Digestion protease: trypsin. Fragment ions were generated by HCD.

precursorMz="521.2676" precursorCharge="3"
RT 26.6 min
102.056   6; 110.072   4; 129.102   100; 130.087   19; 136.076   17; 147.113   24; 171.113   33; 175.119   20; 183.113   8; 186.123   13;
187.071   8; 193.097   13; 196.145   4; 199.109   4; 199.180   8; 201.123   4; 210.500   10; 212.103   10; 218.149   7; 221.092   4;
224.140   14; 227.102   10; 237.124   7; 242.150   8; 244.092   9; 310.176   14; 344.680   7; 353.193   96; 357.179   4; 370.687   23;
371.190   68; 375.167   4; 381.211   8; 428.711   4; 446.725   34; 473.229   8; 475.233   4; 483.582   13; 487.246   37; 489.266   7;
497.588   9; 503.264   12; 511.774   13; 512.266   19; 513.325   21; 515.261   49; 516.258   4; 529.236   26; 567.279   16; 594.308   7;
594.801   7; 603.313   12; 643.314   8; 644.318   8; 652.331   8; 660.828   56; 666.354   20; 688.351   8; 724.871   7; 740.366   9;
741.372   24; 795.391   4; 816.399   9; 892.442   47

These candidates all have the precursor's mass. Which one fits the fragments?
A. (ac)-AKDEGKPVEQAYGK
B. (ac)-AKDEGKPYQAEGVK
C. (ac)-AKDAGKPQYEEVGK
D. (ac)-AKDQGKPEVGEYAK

Answer: D
Matches (b and y ions) = 6 for A, 6 for B, 7 for C and 13 for D.

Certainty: near certain
Matched peaks: 129.102 [y1-H2O]; 660.828 [y12^2+]; 515.261 [precursor-H2O^3+]; 892.442 [y8]; 446.725 [y8^2+]; 147.113 [y1]; 666.354 [y6]; 130.087 [y1-NH3]; 136.076 [imm Y]; 567.279 [y5]; 224.140 [b2-H2O]; 483.582 [y13^3+]; 603.313 [y11^2+]; 242.150 [b2]; 381.211 [y3]; 724.871 [y13^2+]; 218.149 [y2]; 594.801 [y11-NH3^2+]; 594.308 [y11-H2O^2+]; 102.056 [imm E]; 795.391 [y7]; 201.123 [y2-NH3]; 357.179 [b3]